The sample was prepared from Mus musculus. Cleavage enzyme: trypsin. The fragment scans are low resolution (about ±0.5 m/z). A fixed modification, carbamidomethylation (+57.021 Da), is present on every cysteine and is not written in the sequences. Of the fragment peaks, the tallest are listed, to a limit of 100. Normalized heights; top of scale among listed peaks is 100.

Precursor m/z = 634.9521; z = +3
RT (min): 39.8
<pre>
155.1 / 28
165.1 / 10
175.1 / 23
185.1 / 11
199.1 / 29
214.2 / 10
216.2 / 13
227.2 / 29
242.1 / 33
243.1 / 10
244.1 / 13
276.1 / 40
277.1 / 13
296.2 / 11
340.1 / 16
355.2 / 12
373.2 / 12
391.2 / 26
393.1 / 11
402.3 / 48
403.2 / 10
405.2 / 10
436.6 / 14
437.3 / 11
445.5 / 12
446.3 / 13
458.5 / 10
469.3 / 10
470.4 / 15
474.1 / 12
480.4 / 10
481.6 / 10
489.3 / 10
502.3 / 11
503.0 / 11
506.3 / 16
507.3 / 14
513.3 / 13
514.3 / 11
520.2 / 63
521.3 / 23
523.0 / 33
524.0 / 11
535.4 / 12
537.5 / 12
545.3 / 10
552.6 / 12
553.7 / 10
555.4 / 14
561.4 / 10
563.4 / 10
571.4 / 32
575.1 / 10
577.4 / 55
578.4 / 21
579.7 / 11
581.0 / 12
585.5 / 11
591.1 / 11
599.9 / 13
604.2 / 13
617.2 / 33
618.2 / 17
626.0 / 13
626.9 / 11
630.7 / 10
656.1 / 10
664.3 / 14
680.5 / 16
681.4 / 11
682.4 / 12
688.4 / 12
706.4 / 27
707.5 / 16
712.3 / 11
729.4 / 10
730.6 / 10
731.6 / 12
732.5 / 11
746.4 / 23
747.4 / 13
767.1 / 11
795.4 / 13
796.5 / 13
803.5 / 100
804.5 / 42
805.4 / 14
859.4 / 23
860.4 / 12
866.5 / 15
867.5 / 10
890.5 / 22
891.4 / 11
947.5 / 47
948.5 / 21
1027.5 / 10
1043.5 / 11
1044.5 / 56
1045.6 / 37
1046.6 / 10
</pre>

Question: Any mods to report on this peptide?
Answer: Yes, it has oxidation on M1.

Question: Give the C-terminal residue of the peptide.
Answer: R (arginine).

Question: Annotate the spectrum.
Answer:
y1 +R: 175.1
y3 +ET: 405.2
y4 +T: 506.3
y5 +A: 577.4
y6 +E: 706.4
y7 +P: 803.5
y7++: 402.3
y8 +S: 890.5
y9 +G: 947.5
y10 +P: 1044.5
y10++: 523.0
b3 +M[Oxidation]QD: 391.2
b4 +E: 520.2
b5 +P: 617.2
b7 +EL: 859.4
y4-NH3: 489.3
b3-H2O: 373.2
b2 or y2: 276.1
b4 13C: 521.3
y5 13C: 578.4
b5 13C: 618.2
y6 13C: 707.5
y7 13C: 804.5
b7 13C: 860.4
y8 13C: 891.4
y9 13C: 948.5
y10 13C: 1045.6

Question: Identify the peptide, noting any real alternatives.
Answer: M[Oxidation]QDEPELPGSPEATETR
Confidence in the match: secure, 99%

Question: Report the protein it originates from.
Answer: Junctional sarcoplasmic reticulum protein 1 (Jsrp1, Q3MI48), residues 201 to 217.